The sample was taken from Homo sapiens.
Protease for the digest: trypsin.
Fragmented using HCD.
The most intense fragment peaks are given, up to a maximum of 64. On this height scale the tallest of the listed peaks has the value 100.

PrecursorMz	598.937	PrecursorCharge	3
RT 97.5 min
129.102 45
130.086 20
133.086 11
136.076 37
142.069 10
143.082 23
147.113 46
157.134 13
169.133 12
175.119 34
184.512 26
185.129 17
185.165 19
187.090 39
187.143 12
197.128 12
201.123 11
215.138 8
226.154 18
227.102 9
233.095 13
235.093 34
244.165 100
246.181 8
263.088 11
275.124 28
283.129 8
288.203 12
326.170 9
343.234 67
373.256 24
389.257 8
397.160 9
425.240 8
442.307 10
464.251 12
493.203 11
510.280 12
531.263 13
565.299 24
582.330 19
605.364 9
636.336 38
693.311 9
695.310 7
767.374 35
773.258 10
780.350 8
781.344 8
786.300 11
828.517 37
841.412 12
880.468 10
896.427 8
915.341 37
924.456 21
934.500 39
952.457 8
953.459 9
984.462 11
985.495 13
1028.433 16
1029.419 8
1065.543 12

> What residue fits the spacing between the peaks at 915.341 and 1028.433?
The spacing comes out at 113.092. That corresponds to leucine or isoleucine (L/I), residue mass 113.084.

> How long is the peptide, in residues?
It has 16 residues.

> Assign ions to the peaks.
y1-H2O at 129.102 | y1-NH3 at 130.086 | Imm-Y at 136.076 | b2 at 143.082 | y1 at 147.113 | y2-H2O at 226.154 | y2 at 244.165 | y4 at 464.251 | y5 at 565.299 | y6 at 636.336 | y7 at 767.374 | b7 at 786.300 | y8 at 880.468 | b8 at 915.341 | b9 at 1028.433

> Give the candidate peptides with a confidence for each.
AASMHC[Carbamidomethyl]QELMATGYPK
Probability correct: 0.99
Lower-ranked matches: n/a

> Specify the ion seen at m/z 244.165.
m/z 244.165 is labelled y2, which refers to the last 2 residues (PK), charge 1+.

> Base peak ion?
You are looking at y2 at m/z 244.165, which corresponds to the last 2 residues (PK), charge 1+.

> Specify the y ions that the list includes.
y1, y2, y4, y5, y6, y7 and y8.